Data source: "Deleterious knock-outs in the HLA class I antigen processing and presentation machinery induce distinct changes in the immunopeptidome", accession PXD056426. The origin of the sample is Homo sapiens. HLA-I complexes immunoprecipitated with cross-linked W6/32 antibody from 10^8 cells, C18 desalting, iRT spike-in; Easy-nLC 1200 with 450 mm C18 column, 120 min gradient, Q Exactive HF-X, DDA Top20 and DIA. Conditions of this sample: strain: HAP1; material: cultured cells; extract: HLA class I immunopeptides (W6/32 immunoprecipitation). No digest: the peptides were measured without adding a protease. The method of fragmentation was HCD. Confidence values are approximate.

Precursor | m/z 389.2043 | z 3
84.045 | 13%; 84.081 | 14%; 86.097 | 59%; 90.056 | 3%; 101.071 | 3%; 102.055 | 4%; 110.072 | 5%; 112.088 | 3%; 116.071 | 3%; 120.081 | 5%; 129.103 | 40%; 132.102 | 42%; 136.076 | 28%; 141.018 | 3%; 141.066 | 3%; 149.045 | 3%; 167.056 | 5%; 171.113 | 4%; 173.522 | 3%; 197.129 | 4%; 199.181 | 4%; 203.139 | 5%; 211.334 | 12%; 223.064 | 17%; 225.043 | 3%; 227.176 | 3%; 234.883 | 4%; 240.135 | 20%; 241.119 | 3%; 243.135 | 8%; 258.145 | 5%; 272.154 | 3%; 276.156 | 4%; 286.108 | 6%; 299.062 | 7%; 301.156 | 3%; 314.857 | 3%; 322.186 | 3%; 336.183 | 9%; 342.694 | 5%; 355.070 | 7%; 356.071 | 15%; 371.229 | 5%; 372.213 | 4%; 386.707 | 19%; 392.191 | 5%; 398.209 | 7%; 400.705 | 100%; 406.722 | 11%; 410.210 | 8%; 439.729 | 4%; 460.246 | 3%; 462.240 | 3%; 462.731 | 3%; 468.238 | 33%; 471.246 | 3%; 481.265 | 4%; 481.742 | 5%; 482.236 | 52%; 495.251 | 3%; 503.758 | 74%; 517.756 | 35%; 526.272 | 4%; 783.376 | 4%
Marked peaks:
* 132.102 = y1
* 203.139 = y2
* 495.251 = y4
* 272.154 = b4^2
* 336.183 = b5^2
* 400.705 = b6^2
* 482.236 = b7^2
* 517.756 = b8^2
* 526.272 = b4-NH3
* 783.376 = b6-NH3
* 392.191 = b6-NH3^2
* 84.045 = imm. E-H2O
* 86.097 = imm. L/I
* 101.071 = imm. Q
* 102.055 = imm. E
* 112.088 = imm. R-NH3
* 136.076 = imm. Y
First choice: RETRQEYAL (99%)
Modifications: none | Chemical formula: C49H80N16O17 | Calculated mass: 1164.5887 Da | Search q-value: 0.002 | Protein's organism: Homo sapiens | Residues the ladder does not order: R1-R4